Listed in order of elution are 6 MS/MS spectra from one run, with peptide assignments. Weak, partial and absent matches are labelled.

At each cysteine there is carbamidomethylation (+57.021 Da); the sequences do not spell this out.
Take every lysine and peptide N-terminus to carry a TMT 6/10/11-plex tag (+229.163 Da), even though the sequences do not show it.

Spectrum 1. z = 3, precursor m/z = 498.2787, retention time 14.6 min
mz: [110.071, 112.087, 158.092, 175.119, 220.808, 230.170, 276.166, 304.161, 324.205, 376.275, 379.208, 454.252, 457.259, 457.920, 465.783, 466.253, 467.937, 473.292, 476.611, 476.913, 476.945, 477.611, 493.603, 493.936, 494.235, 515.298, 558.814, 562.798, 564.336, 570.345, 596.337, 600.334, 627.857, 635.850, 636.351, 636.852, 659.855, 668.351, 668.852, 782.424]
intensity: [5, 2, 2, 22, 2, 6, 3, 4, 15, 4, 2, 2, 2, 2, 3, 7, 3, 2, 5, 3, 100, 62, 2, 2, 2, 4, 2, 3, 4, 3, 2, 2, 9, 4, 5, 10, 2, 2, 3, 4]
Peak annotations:
112.087 Imm-R-NH3
158.092 y1-NH3
175.119 y1
230.170 cleaved tag
324.205 y3++
457.259 b3-CH4SO
476.945 precursor-CH4SO+++
515.298 y7++
558.814 y8++
570.345 b4-CH4SO
659.855 b8++
782.424 b6-CH4SO
Suggested sequence: M(+15.99)SGLPDKDR
Confidence: fairly high, 90%
Molecular formula: C57[13C]8H111N15[15N]2O20S
Calculated monoisotopic mass: 1491.8121 Da
Precursor error: +1.4 ppm

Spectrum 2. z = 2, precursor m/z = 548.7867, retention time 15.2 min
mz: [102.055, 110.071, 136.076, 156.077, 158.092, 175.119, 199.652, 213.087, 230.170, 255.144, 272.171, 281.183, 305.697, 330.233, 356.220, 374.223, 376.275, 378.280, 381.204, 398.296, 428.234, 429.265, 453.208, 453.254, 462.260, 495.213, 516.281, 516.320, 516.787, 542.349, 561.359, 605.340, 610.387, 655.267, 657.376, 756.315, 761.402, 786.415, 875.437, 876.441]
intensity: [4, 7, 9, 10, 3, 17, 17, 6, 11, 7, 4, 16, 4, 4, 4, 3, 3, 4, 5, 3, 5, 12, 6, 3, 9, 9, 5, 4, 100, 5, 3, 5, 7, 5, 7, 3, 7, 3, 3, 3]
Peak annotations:
136.076 Imm-Y
158.092 y1-NH3
175.119 y1
230.170 cleaved tag
255.144 y2-NH3
272.171 y2
428.234 b2-CH4SO
516.787 precursor-CH4SO++
605.340 y5
761.402 b5-CH4SO
Suggested sequence: M(+15.99)DVYAPR
Confidence: fairly high, 90%
Molecular formula: C45[13C]4H78N11[15N]O14S
Calculated monoisotopic mass: 1095.5586 Da
Precursor error: +0.3 ppm

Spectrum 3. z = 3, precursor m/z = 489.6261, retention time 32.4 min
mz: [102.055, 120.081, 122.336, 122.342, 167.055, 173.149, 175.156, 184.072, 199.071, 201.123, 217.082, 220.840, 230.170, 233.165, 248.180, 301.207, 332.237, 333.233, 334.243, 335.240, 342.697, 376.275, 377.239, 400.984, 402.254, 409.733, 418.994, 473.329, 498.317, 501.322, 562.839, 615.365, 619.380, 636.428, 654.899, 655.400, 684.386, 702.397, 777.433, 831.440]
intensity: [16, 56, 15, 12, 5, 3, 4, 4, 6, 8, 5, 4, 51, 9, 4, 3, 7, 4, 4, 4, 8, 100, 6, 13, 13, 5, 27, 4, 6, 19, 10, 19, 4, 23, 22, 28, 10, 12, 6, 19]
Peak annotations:
102.055 Imm-E
120.081 Imm-F
199.071 internal SE-H2O
201.123 internal TV
217.082 internal SE
230.170 cleaved tag
301.207 b1
376.275 y1
402.254 b2
473.329 a3
501.322 b3
615.365 b4
636.428 y3
684.386 b5-H2O
702.397 b5
831.440 b6
Suggested sequence: ATVNSEFIK
Confidence: high, 99%
Molecular formula: C61[13C]8H113N13[15N]2O19
Calculated monoisotopic mass: 1465.8546 Da
Precursor error: +1.3 ppm

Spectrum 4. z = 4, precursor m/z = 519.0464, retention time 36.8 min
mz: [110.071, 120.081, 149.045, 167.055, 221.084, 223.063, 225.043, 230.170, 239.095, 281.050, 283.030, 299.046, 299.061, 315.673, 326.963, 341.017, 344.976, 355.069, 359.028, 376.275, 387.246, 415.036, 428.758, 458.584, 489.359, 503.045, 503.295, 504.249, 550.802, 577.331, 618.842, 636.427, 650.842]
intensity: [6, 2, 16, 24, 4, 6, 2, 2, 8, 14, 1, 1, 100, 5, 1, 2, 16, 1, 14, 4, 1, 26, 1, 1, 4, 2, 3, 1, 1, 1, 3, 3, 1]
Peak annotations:
110.071 Imm-H
120.081 Imm-F
230.170 cleaved tag
315.673 b3++
376.275 y1
387.246 y4++
428.758 b5++
489.359 y2
503.045 precursor-CH4SO++++
503.295 precursor-CH4SO++++ 13C
550.802 b7++
636.427 y3
650.842 b9++
Suggested sequence: REDILPM(+15.99)AEHFLK
Confidence: fairly high, 90%
Molecular formula: C88[13C]8H155N21[15N]2O25S
Calculated monoisotopic mass: 2072.1494 Da
Precursor error: +3.4 ppm

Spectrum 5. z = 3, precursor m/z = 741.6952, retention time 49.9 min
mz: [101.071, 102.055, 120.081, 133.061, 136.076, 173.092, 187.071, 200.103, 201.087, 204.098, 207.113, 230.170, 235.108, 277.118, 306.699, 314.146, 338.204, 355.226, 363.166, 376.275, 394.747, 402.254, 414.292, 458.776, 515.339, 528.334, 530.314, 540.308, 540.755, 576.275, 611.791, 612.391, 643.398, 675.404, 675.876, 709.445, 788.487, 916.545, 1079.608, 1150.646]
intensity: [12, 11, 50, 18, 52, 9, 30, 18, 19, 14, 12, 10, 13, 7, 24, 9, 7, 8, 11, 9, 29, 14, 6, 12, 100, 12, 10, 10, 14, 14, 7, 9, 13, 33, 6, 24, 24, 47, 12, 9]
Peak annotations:
102.055 Imm-E
120.081 Imm-F
187.071 y2-H2O
230.170 cleaved tag
402.254 b2
515.339 b3
612.391 b4
709.445 b5
788.487 b6-H2O
Suggested sequence: ATLPPPGGSFDSLDSFEAEG
Confidence: low, 60%
Could also be: something unlisted (low, 40%)

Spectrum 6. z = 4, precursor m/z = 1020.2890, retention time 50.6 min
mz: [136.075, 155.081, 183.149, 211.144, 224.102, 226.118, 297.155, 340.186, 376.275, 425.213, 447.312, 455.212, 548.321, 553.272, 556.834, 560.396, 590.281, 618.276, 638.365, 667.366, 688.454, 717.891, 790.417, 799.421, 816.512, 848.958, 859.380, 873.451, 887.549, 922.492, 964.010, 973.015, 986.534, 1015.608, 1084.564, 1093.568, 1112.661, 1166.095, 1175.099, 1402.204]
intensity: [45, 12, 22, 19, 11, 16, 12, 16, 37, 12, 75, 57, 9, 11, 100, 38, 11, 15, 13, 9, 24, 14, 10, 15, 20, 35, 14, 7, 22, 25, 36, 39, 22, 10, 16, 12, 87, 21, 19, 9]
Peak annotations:
136.075 Imm-Y
155.081 internal PG
183.149 internal IP-CO
211.144 internal IP
226.118 internal PGA
297.155 internal PGAA
340.186 internal PIE
376.275 y1
425.213 internal PGAAQ
447.312 y2
455.212 internal PIED
548.321 y9-NH3++
553.272 internal PGAAQQ
556.834 y9++
560.396 y3
618.276 internal PIEDY
638.365 y10++
667.366 b10++
688.454 y4
717.891 b11++
790.417 b12-H2O++
799.421 b12++
816.512 y5
848.958 b13++
873.451 b6
887.549 y6
922.492 b14++
964.010 b15-H2O++
973.015 b15++
986.534 b7
1015.608 y8
1084.564 b18-H2O++
1093.568 b18++
1112.661 y9
1166.095 b19-H2O++
1175.099 b19++
1402.204 b23++
Suggested sequence: VAETENIPIHTYVFTPGSYPIEDYPGAAQQIAK
Confidence: high, 99%
Molecular formula: C182[13C]8H287N41[15N]2O56
Calculated monoisotopic mass: 4077.1141 Da
Precursor error: +3.1 ppm

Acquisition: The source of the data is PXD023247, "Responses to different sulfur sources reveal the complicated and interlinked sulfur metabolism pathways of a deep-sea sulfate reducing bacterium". Derived from Oceanidesulfovibrio marinus. Experimental condition: run type: fraction series; strain: CS1; material: cells. Digested with trypsin. MS2 spectra: HCD, acquired on Q Exactive Plus.